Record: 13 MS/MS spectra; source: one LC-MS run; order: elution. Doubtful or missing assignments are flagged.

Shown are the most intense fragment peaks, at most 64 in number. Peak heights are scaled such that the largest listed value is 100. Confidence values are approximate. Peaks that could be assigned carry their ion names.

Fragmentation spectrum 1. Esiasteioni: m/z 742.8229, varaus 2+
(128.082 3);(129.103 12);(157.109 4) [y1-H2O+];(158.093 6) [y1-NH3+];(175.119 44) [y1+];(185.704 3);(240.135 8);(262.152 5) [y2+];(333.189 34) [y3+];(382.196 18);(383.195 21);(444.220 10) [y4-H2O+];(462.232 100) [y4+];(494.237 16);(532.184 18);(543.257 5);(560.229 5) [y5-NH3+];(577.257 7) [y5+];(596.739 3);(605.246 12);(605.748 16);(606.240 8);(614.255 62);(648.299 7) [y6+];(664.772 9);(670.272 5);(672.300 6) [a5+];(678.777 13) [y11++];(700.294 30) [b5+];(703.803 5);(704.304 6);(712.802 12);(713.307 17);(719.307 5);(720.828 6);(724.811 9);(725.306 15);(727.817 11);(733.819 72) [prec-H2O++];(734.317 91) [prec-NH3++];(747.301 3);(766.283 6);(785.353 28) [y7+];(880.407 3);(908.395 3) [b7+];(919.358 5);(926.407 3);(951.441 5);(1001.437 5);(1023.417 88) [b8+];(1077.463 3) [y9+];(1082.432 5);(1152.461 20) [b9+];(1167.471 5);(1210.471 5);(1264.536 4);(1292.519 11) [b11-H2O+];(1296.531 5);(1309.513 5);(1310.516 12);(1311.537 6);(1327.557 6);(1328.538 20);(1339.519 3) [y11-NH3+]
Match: KEQYEHADEASR plus a sodium ion in place of a proton (+21.982 Da), site not determined (90%)
Protein: Filensin (BFSP1, Q12934)

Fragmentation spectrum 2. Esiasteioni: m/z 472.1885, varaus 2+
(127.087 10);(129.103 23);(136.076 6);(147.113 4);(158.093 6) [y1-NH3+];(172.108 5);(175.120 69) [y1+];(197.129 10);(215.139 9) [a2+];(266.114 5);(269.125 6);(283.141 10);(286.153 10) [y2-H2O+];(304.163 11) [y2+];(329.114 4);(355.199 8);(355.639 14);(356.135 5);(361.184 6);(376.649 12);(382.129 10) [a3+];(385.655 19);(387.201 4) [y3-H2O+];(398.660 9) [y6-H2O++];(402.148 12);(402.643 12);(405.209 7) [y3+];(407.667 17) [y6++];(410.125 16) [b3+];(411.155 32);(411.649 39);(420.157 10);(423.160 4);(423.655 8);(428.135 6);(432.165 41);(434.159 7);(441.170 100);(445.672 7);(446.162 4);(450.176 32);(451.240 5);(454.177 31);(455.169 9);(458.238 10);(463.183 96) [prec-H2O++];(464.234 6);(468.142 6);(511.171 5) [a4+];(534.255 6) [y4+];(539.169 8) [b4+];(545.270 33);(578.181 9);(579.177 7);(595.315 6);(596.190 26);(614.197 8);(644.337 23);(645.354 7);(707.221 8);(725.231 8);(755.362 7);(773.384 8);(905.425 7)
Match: EIEETER plus a calcium ion in place of two protons (+37.947 Da), site not determined (90%)
Protein: Filensin (BFSP1, Q12934)

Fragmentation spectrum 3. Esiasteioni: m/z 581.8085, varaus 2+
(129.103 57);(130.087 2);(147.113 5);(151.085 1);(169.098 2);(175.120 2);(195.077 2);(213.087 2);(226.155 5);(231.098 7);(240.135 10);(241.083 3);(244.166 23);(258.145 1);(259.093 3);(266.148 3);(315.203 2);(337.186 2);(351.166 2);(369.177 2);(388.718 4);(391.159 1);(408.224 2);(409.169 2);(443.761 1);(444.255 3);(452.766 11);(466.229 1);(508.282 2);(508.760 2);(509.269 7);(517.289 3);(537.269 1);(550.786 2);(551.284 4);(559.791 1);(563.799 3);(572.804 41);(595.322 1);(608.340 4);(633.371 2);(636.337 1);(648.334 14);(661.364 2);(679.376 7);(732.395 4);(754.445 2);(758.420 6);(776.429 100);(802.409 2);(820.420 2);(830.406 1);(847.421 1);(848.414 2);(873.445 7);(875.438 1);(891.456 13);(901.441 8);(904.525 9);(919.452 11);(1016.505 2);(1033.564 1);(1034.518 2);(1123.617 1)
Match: unknown

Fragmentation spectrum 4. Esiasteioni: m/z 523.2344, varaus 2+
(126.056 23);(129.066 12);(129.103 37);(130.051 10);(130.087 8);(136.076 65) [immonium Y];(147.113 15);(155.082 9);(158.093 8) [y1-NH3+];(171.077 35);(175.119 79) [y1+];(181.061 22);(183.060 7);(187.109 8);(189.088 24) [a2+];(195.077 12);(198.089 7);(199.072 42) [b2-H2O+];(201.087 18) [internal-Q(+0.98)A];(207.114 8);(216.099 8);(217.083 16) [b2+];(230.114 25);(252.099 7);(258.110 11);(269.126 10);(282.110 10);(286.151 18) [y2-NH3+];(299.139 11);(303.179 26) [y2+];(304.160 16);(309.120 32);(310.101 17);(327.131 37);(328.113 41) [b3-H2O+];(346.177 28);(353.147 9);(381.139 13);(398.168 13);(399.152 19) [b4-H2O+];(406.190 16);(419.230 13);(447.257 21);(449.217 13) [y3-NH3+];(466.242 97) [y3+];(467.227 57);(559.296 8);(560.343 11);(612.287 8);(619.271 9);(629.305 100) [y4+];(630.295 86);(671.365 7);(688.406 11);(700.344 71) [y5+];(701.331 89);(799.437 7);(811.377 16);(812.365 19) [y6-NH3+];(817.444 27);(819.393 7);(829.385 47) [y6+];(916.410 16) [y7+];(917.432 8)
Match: ESQ(+0.98)AYYQR (85%)
Chemical formula: C45H64N12O17
Protein: Major prion protein (PRNP, P04156)

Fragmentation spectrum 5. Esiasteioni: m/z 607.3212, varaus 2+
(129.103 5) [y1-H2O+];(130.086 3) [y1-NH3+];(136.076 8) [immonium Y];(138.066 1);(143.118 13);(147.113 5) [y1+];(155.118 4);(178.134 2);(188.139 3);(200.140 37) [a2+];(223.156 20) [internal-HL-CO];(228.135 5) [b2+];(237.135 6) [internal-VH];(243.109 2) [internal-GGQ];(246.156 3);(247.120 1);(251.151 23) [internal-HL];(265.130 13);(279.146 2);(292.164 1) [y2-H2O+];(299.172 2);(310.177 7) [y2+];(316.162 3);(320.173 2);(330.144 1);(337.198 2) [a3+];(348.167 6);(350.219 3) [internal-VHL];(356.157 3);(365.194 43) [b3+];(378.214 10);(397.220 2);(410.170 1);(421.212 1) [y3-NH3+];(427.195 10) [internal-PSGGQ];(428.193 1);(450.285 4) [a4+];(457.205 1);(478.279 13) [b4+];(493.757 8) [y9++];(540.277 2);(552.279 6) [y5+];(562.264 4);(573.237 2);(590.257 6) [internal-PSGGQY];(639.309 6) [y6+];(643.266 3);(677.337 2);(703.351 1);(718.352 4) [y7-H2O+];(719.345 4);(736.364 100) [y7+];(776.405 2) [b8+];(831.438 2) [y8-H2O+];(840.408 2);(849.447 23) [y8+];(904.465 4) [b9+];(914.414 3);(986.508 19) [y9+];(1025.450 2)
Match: (+57.02)-AVHLPSGGQYK (70%)

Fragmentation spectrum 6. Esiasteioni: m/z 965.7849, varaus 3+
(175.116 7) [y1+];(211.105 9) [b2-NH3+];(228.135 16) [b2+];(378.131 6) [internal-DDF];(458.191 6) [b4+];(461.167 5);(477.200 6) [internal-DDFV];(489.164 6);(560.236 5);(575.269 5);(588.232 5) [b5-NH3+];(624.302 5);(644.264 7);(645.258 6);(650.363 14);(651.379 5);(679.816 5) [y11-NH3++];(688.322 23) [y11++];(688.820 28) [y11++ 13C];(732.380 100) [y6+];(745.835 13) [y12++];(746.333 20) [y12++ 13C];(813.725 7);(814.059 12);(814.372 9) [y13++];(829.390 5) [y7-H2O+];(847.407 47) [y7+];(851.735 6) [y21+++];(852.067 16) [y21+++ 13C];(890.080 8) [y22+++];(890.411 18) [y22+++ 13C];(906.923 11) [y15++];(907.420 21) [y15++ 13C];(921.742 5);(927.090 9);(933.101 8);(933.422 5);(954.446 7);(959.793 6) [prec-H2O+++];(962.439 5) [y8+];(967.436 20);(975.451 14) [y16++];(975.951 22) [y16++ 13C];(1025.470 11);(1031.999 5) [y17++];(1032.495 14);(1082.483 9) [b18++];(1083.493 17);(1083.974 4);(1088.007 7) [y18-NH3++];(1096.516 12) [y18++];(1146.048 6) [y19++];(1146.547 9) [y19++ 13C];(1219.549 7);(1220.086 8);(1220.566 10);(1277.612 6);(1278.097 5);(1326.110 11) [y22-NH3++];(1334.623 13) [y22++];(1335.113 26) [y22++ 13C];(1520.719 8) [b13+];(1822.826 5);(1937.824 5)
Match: VQDDFVEIHGKHN(+0.98)ERQDDHGYISR (90%) or VQDDFVEIHGKHNERQ(+0.98)DDHGYISR (10%)
Chemical formula: C123H183N39O43
Protein: Alpha-crystallin A chain (CRYAA, P02489)

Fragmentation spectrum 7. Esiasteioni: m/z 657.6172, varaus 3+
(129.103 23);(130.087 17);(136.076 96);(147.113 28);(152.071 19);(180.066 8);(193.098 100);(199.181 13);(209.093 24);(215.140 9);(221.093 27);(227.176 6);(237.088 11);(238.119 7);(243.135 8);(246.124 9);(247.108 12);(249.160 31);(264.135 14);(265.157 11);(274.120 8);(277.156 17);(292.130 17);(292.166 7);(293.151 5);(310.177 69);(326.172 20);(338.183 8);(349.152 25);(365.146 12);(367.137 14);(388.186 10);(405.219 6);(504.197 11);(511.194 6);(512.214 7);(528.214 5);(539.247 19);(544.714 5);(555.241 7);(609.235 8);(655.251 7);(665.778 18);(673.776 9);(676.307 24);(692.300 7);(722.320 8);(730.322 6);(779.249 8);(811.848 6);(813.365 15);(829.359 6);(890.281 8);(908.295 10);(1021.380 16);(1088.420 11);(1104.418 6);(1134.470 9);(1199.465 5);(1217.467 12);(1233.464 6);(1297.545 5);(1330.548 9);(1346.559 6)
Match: no peptide assigned

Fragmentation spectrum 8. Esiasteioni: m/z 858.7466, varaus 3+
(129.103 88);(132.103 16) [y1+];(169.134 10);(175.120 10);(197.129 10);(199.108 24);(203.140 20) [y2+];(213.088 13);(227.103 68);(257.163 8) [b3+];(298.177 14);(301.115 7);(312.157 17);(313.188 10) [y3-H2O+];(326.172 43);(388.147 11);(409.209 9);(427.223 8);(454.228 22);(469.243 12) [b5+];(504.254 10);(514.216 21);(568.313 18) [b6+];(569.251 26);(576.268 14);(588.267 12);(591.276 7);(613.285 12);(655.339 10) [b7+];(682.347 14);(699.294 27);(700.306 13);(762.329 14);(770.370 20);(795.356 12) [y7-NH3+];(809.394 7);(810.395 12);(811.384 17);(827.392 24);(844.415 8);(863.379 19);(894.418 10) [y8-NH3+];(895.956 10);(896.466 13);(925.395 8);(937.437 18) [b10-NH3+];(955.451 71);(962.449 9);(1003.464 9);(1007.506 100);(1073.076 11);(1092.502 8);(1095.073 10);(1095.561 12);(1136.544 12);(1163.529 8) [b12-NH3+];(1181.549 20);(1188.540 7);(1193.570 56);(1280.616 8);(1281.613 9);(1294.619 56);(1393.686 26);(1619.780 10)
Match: GAKPDVSNGQPEVTGEPVELNTQAL plus an aluminium ion in place of three protons (+23.958 Da), site not determined (40%)

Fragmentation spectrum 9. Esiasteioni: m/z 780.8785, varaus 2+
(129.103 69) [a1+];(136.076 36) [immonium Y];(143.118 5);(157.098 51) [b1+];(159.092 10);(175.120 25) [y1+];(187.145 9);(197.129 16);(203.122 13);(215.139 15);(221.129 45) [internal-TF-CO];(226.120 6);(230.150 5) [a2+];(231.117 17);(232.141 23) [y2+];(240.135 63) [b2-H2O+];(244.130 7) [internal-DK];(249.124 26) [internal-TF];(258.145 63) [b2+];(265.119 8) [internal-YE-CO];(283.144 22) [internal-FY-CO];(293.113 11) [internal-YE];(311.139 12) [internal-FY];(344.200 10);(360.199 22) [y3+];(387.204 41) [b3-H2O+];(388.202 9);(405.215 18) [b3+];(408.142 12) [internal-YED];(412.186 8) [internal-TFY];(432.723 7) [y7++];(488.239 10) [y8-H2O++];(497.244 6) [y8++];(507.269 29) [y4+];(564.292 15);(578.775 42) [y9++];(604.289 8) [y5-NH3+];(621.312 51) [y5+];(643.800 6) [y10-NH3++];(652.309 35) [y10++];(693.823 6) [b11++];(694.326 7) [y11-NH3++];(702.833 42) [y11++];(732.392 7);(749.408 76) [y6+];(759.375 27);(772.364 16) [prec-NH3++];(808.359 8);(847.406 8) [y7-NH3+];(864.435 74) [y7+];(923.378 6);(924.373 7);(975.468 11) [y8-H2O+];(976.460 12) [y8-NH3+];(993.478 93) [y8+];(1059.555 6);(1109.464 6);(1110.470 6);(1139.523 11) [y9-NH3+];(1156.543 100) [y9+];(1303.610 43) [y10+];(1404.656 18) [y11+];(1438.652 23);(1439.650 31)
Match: (+43.01)-ITFYEDKNFQGR (90%)
Chemical formula: C70H101N19O22
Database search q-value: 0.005
Protein: Gamma-crystallin S (CRYGS, P22914)

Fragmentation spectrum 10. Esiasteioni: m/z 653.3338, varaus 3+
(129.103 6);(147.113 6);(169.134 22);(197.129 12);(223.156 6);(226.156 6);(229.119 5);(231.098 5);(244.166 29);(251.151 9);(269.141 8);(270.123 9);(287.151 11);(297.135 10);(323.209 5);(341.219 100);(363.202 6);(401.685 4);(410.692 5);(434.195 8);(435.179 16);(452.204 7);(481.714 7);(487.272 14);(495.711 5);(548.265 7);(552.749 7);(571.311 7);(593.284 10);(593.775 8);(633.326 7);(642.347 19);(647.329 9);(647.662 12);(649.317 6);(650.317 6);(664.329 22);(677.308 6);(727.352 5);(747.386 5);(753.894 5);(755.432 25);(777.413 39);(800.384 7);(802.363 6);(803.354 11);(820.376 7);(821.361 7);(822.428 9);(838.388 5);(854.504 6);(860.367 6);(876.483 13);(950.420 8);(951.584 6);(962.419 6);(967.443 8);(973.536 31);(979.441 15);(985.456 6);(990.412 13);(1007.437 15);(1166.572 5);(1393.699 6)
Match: unknown

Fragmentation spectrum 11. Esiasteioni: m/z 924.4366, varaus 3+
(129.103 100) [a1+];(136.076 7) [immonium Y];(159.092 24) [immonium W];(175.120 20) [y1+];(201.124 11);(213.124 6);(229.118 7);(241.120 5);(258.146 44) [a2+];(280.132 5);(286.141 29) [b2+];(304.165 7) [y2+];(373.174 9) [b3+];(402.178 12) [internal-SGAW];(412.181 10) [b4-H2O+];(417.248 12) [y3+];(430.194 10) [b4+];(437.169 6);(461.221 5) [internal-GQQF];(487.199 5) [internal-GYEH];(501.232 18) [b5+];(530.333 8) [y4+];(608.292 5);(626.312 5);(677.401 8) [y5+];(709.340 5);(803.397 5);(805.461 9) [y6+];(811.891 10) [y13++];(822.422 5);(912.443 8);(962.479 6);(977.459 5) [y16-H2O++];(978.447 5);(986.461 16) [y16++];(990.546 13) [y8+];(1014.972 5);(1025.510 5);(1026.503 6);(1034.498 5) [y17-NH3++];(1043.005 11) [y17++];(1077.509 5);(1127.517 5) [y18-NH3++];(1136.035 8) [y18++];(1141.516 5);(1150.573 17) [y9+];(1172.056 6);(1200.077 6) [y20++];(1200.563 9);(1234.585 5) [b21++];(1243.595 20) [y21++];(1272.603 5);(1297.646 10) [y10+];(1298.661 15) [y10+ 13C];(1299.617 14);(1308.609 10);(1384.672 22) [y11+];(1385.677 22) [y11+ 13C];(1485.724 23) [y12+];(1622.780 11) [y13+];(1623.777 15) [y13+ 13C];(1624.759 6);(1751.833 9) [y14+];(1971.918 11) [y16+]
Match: (+57.02)-VESGAWIGYEHTSFC(+57.02)GQQFILER (60%) or VE(+57.02)SGAWIGYEHTSFC(+57.02)GQQFILER (10%)

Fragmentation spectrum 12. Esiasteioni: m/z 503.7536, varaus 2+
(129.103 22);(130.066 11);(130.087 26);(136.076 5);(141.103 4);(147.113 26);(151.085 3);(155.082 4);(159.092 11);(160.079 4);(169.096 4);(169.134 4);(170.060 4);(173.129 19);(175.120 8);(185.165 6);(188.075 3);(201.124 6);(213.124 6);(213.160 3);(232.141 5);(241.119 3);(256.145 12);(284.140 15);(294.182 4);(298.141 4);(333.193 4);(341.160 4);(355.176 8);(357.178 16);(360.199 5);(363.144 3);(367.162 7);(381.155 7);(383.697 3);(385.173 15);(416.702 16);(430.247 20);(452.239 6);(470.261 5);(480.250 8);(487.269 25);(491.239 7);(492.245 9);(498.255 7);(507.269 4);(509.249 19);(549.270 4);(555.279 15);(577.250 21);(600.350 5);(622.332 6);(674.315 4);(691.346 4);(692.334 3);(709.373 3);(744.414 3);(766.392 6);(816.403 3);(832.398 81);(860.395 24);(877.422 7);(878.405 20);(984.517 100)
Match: unassigned

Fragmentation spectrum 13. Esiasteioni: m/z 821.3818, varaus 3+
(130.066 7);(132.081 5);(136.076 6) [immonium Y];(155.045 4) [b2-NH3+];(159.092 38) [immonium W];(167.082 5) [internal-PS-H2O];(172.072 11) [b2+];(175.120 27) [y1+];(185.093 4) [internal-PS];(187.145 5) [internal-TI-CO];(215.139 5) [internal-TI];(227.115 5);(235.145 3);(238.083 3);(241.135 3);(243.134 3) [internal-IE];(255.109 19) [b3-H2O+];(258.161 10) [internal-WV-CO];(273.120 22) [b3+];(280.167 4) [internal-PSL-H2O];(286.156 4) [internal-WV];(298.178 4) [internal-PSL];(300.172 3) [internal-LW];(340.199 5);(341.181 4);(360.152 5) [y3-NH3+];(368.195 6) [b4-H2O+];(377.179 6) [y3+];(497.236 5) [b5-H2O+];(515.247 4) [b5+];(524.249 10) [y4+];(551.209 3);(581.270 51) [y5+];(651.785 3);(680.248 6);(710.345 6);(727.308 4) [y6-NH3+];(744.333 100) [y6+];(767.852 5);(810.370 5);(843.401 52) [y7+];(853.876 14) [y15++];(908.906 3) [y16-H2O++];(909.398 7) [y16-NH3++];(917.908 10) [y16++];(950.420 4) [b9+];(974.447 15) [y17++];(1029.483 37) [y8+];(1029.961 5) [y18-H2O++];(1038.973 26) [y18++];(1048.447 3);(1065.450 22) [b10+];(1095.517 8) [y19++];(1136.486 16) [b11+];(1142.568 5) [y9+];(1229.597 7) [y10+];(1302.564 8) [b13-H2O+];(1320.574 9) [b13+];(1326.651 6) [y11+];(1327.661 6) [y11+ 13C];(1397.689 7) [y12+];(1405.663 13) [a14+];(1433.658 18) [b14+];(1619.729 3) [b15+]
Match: GNTIEIQGDDAPSLWVYGFSDR with a sodium ion in place of a proton (+21.982 Da); the site is not settled (90%)
Protein: Beta-crystallin B1 (CRYBB1, P53674)

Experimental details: Species sampled: Homo sapiens. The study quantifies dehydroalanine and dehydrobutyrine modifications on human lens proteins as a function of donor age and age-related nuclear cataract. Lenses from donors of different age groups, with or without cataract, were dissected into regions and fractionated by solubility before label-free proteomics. The sample was digested using trypsin. Fragmentation: HCD; instrument: Q Exactive.